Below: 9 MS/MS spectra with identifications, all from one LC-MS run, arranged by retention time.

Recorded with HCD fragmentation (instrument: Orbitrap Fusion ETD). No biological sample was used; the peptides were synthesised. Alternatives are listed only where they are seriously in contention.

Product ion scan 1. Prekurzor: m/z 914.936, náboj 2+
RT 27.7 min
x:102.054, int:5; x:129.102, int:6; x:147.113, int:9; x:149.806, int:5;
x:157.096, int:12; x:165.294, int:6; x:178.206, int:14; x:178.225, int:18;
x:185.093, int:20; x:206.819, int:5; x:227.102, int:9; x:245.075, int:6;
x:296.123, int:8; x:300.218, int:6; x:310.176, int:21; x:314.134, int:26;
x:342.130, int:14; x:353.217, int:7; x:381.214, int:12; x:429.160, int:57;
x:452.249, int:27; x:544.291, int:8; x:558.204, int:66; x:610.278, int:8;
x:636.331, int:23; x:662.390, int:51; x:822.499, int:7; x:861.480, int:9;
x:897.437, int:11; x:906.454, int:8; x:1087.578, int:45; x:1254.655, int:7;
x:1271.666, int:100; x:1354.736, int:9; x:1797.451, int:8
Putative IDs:
#1 SPEDEPSPEAQPIAAYK (very strong, 99%)
Modifications: none; Theoretical neutral mass: 1827.8527 Da; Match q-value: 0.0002; Observed mass: 1827.857 Da; Termini: one end was not made by the enzyme
Fragment ions: 102.054 [immonium E]; 129.102 [y1-H2O]; 147.113 [y1]; 157.096 [a2]; 185.093 [b2]; 227.102 [internal-PE]; 245.075 [internal-ED]; 296.123 [b3-H2O]; 310.176 [y2]; 314.134 [b3]; 342.130 [internal-PED]; 353.217 [internal-PIAA]; 381.214 [y3]; 429.160 [b4]; 452.249 [y4]; 544.291 [y10 2+]; 558.204 [b5]; 610.278 [internal-PSPEAQ]; 636.331 [y12 2+]; 662.390 [y6]; 861.480 [y8]; 1087.578 [y10]; 1254.655 [y12-NH3]; 1271.666 [y12]

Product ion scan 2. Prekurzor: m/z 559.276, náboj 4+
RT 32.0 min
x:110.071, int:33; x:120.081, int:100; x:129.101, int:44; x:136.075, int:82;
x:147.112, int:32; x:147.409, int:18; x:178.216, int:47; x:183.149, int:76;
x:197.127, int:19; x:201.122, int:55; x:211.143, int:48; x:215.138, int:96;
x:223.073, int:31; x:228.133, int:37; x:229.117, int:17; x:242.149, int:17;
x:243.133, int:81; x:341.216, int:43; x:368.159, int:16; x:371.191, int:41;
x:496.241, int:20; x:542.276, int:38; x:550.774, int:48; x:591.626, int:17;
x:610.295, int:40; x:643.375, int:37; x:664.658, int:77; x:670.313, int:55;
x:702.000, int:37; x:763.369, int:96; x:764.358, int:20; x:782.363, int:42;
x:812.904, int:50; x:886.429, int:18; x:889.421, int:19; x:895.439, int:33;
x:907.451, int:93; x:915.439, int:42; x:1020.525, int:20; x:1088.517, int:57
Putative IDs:
#1 LEYGFVSVHNPHAC(+57.02)VYVSR (strong, 85%)
Modifications: carbamidomethylation on C14; Theoretical neutral mass: 2233.0739 Da; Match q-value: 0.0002; Observed mass: 2233.075 Da; Termini: one end was not made by the enzyme
Fragment ions: 110.071 [immonium H]; 120.081 [immonium F]; 136.075 [immonium Y]; 215.138 [a2]; 243.133 [b2]; 368.159 [internal-YGF]; 496.241 [y8 2+]; 542.276 [y14 3+]; 610.295 [b5]; 664.658 [y17 3+]; 670.313 [y11 2+]; 763.369 [y13 2+]; 812.904 [y14 2+]; 886.429 [y15 2+]; 895.439 [b8]; 1088.517 [y9]

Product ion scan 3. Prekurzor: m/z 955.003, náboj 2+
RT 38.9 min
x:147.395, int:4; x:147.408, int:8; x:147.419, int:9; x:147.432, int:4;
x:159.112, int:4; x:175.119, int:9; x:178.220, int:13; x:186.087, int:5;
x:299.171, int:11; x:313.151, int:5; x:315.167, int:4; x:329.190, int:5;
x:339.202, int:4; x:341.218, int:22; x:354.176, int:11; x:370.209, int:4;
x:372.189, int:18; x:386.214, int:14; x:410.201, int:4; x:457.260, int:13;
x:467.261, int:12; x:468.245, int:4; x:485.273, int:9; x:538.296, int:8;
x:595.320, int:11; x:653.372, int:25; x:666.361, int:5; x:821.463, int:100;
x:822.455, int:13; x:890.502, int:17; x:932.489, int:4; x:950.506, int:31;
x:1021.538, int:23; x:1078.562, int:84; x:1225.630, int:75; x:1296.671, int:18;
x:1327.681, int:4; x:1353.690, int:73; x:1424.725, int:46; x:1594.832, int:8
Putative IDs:
#1 SVQGLAGAFGAEPAPVAGPGR (very strong, 99%)
Modifications: none; Theoretical neutral mass: 1907.9854 Da; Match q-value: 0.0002; Observed mass: 1907.991 Da; Termini: one end was not made by the enzyme
Fragment ions: 159.112 [a2]; 175.119 [y1]; 186.087 [internal-QG]; 299.171 [internal-QGL]; 315.167 [b3]; 329.190 [y3]; 339.202 [internal-APVA]; 354.176 [b4-H2O]; 370.209 [internal-QGLA]; 372.189 [b4]; 386.214 [y4]; 467.261 [b5-H2O]; 468.245 [b5-NH3]; 485.273 [b5]; 538.296 [b6-H2O]; 595.320 [b7-H2O]; 653.372 [y7]; 666.361 [b8-H2O]; 821.463 [y9]; 822.455 [y9 isotope]; 932.489 [y10-H2O]; 950.506 [y10]; 1021.538 [y11]; 1078.562 [y12]; 1225.630 [y13]; 1296.671 [y14]; 1353.690 [b15]; 1424.725 [y16]; 1594.832 [y18]

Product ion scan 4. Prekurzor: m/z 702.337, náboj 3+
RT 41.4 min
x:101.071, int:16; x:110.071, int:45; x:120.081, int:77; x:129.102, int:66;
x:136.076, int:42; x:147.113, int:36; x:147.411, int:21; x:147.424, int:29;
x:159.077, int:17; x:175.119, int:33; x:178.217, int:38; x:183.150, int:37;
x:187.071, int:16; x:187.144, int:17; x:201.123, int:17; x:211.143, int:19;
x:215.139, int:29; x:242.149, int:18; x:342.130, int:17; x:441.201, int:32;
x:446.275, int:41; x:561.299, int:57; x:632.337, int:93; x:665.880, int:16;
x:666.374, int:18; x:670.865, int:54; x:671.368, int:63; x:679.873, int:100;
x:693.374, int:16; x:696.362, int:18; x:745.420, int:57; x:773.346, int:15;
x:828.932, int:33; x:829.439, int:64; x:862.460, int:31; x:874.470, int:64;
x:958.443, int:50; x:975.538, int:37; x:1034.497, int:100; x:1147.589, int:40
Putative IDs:
#1 DASKENGAGQIC(+57.02)ELADALSR (very strong, 99%)
Modifications: carbamidomethylation on C12; Theoretical neutral mass: 2103.9855 Da; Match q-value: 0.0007; Observed mass: 2103.989 Da; Termini: one end was not made by the enzyme
Fragment ions: 101.071 [immonium Q]; 159.077 [a2]; 175.119 [y1]; 187.071 [b2]; 446.275 [y4]; 561.299 [y5]; 632.337 [y6]; 745.420 [y7]; 773.346 [b8]; 874.470 [y8]; 958.443 [b10]; 1034.497 [y9]; 1147.589 [y10]

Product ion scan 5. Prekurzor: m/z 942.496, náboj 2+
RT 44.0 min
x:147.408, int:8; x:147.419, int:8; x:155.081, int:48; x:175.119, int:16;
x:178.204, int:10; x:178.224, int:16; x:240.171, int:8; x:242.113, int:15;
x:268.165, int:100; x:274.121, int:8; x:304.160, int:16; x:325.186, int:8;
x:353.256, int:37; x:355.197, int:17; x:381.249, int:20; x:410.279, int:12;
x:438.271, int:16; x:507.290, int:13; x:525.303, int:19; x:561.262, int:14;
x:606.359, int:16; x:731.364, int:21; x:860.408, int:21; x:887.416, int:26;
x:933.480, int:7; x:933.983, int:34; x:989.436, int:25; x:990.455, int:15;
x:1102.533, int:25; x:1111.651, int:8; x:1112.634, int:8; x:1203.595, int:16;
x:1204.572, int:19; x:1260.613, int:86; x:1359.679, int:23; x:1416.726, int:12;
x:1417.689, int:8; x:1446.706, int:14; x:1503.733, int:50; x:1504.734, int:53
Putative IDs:
#1 PGLIGSVGTLEEGIQEER (strong, 90%)
Modifications: none; Theoretical neutral mass: 1882.9636 Da; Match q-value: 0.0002; Observed mass: 1882.977 Da; Termini: one end was not made by the enzyme
Fragment ions: 155.081 [b2]; 175.119 [y1]; 240.171 [a3]; 268.165 [b3]; 304.160 [y2]; 353.256 [a4]; 381.249 [b4]; 410.279 [a5]; 438.271 [b5]; 507.290 [b6-H2O]; 525.303 [b6]; 561.262 [y4]; 606.359 [b7-H2O]; 731.364 [y6]; 860.408 [y7]; 933.480 [precursor-H2O 2+]; 933.983 [precursor-NH3 2+]; 1102.533 [y9]; 1203.595 [y10]; 1260.613 [y11]; 1359.679 [y12]; 1446.706 [y13]; 1503.733 [y14]; 1504.734 [y14 isotope]

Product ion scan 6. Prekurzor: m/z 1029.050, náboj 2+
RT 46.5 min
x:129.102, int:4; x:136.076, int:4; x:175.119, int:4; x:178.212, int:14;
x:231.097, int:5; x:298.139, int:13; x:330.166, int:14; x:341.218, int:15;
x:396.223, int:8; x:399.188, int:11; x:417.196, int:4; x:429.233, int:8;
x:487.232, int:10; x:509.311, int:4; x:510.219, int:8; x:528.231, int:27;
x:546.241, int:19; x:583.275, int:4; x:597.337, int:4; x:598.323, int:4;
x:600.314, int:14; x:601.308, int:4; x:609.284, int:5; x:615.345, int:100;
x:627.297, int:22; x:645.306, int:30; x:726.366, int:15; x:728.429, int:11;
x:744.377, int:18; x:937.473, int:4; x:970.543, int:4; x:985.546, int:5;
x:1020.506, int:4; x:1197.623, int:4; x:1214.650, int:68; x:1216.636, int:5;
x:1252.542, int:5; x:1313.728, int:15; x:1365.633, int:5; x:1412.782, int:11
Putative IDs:
#1 DTVTEVVVPFNQIPGNSLK (strong, 90%)
Modifications: none; Theoretical neutral mass: 2056.0841 Da; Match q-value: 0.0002; Observed mass: 2056.085 Da; Termini: one end was not made by the enzyme
Fragment ions: 129.102 [y1-H2O]; 231.097 [internal-TE]; 298.139 [b3-H2O]; 330.166 [internal-VTE]; 396.223 [internal-QIPG]; 399.188 [b4-H2O]; 417.196 [b4]; 429.233 [internal-VTEV]; 487.232 [internal-PFNQ]; 528.231 [b5-H2O]; 546.241 [b5]; 597.337 [y6-H2O]; 598.323 [y6-NH3]; 600.314 [internal-PFNQI]; 601.308 [internal-PFNQI isotope]; 615.345 [y6]; 627.297 [b6-H2O]; 645.306 [b6]; 726.366 [b7-H2O]; 728.429 [y7]; 744.377 [b7]; 970.543 [y9]; 1197.623 [y11-NH3]; 1214.650 [y11]; 1313.728 [y12]; 1412.782 [y13]

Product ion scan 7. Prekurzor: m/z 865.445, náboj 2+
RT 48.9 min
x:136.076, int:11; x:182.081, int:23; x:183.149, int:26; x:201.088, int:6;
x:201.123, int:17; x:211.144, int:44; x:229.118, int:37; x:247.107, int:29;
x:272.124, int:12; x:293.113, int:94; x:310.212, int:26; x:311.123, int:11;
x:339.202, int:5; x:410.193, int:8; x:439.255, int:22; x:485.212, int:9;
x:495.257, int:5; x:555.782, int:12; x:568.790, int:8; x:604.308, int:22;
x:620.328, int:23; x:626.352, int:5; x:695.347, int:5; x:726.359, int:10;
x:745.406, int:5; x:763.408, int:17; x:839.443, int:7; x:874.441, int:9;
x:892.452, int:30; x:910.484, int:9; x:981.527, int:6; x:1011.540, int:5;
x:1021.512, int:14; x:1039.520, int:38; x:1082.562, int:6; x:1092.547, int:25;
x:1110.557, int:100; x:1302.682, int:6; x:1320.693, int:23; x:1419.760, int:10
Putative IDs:
#1 EAAIQLHEFAPLVEY (very strong, 99%)
Modifications: none; Theoretical neutral mass: 1728.8723 Da; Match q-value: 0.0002; Observed mass: 1728.875 Da; Termini: one end was not made by the enzyme
Fragment ions: 136.076 [immonium Y]; 182.081 [y1]; 183.149 [internal-PL-CO]; 201.088 [b2]; 201.123 [internal-VE-CO]; 211.144 [internal-PL]; 229.118 [internal-VE]; 272.124 [b3]; 293.113 [y2-H2O]; 310.212 [internal-PLV]; 311.123 [y2]; 410.193 [y3]; 439.255 [internal-PLVE]; 485.212 [internal-HEFA]; 495.257 [b5-H2O]; 555.782 [b10 2+]; 604.308 [b11 2+]; 620.328 [y5]; 626.352 [b6]; 745.406 [b7-H2O]; 763.408 [b7]; 874.441 [b8-H2O]; 892.452 [b8]; 1021.512 [b9-H2O]; 1039.520 [b9]; 1082.562 [a10]; 1092.547 [b10-H2O]; 1110.557 [b10]; 1302.682 [b12-H2O]; 1320.693 [b12]; 1419.760 [b13]

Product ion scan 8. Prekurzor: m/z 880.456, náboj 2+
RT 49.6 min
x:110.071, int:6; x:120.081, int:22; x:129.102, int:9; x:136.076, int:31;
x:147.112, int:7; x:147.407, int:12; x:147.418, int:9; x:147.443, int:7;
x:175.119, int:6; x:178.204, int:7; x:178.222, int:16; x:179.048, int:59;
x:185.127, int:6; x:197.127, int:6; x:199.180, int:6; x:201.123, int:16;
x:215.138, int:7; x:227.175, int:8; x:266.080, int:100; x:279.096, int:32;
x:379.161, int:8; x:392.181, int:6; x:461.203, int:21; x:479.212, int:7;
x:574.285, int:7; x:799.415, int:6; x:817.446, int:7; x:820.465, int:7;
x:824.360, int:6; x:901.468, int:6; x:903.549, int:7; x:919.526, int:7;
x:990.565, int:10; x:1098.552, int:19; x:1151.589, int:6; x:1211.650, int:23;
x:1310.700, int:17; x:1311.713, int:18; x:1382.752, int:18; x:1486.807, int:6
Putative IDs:
#1 YDISIQQLHLVALSC(+57.02) (very strong, 99%)
Modifications: carbamidomethylation on C15; Theoretical neutral mass: 1758.8975 Da; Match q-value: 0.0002; Observed mass: 1758.897 Da; Termini: one end was not made by the enzyme
Fragment ions: 110.071 [immonium H]; 136.076 [immonium Y]; 179.048 [y1]; 185.127 [internal-AL]; 201.123 [internal-IS]; 266.080 [y2]; 279.096 [b2]; 379.161 [y3]; 392.181 [b3]; 461.203 [b4-H2O]; 479.212 [b4]; 574.285 [b5-H2O]; 799.415 [y7]; 1098.552 [b9]; 1151.589 [y10-NH3]; 1211.650 [b10]; 1310.700 [b11]; 1311.713 [b11 isotope]

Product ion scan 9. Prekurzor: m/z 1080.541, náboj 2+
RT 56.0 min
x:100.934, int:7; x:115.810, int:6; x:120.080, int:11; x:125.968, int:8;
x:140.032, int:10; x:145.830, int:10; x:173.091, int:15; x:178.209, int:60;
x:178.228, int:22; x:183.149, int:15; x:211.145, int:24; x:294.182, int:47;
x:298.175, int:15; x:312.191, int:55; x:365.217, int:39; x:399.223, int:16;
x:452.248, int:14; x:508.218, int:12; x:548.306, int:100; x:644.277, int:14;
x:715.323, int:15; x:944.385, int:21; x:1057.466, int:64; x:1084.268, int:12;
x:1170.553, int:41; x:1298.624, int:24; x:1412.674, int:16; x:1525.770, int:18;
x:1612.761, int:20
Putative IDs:
#1 ANYSHAADNILQNLSPLTAF (strong, 90%)
Modifications: none; Theoretical neutral mass: 2159.0647 Da; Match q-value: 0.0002; Observed mass: 2159.067 Da; Termini: one end was not made by the enzyme
Fragment ions: 120.080 [immonium F]; 173.091 [internal-TA]; 183.149 [internal-PL-CO]; 211.145 [internal-PL]; 294.182 [internal-PLT-H2O]; 298.175 [internal-LSP]; 312.191 [internal-PLT]; 399.223 [internal-SPLT]; 548.306 [y5]; 644.277 [b6]; 715.323 [b7]; 944.385 [b9]; 1057.466 [b10]; 1170.553 [b11]; 1298.624 [b12]; 1412.674 [b13]; 1525.770 [b14]; 1612.761 [b15]